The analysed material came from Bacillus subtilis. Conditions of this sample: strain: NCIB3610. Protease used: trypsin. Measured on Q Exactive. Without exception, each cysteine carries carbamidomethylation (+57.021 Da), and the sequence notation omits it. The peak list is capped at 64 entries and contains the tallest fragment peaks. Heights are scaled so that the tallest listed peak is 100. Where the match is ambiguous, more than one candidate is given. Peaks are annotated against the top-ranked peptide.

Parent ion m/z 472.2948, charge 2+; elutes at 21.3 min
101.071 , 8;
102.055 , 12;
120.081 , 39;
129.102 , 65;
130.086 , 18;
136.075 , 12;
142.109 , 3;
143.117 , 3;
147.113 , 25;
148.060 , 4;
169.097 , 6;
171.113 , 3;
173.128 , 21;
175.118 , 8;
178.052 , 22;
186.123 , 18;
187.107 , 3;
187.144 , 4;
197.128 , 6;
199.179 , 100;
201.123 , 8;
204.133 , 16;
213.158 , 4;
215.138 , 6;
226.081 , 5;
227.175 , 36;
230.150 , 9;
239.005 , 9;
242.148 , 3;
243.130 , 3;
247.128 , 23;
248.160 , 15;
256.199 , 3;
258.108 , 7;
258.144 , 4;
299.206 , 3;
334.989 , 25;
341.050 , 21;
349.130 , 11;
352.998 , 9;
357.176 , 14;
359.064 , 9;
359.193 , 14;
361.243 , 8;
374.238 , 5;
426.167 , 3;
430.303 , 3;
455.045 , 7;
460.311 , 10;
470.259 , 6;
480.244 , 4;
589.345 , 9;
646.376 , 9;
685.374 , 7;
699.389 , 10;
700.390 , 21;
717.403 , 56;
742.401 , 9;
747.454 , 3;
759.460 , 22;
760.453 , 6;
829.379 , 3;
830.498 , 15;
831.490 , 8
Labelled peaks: y1 (147.113), y2 (248.160), y3 (361.243), y4 (460.311), y5 (589.345), y6 (717.403), y7 (830.498), b2 (227.175), y1-H2O (129.102), y1-NH3 (130.086), y2-H2O (230.150), y6-NH3 (700.390), a2 (199.179), int QEV (357.176), int IQEV (470.259), Q immonium (101.071), E immonium (102.055)
Sequence: IIQEVITK, almost certain, 99%
Modified residues: none; Formula: C43H78N10O13; Error: +0.1 ppm; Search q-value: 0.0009; Residues whose order the peaks leave open: none